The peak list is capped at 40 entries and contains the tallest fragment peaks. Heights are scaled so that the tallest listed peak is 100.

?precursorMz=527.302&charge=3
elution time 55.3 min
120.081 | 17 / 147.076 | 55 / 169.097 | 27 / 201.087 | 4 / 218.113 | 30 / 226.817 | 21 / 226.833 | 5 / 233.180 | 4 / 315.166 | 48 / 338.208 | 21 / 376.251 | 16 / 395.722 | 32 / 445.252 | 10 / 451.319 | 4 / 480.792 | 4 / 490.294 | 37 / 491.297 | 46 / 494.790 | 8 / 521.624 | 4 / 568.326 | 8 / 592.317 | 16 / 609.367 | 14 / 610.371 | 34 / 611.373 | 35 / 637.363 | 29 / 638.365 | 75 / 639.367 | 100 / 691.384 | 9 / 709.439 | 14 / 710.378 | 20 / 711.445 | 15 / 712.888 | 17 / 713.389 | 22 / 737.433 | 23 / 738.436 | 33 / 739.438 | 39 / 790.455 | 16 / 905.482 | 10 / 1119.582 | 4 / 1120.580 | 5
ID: [TMTpro]-RVDDVVFVGNR
Est. probability: 0.99
Close rivals: none
Mods: a TMTpro tag on the N-terminus; Elemental formula: C63[13C]7H115N19[15N]2O20; Calculated monoisotopic mass: 1578.8803 Da; Bonds covered: 6 of 10; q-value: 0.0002; Taxon: Bdellovibrio bacteriovorus; Order not shown by the fragments: V2-D3, V8-R11
Peak identities: y(4) at 445.252 | y(5) at 592.317 | y(6) at 691.384 | y(7) at 790.455 | y(8) at 905.482 | y(10) at 1119.582 | b(3)^2 at 338.208 | b(4)^2 at 395.722 | b(6)^2 at 494.790 | b(7)^2 at 568.326 | b(9)-H2O^2 at 637.363 | p-NH3^3 at 521.624 | imm F at 120.081 | y(10) iso1 at 1120.580

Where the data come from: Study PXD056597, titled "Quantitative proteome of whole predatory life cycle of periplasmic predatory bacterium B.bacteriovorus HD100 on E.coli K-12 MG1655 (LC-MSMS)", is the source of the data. Source organism: Bdellovibrio bacteriovorus HD100. Sample conditions: strain: HD100 and K-12 MG1655; material: cell pellet; genotype: wild type; medium: Ca/HEPES buffer. The peptides result from digestion with trypsin. The instrument used was Orbitrap Fusion Lumos.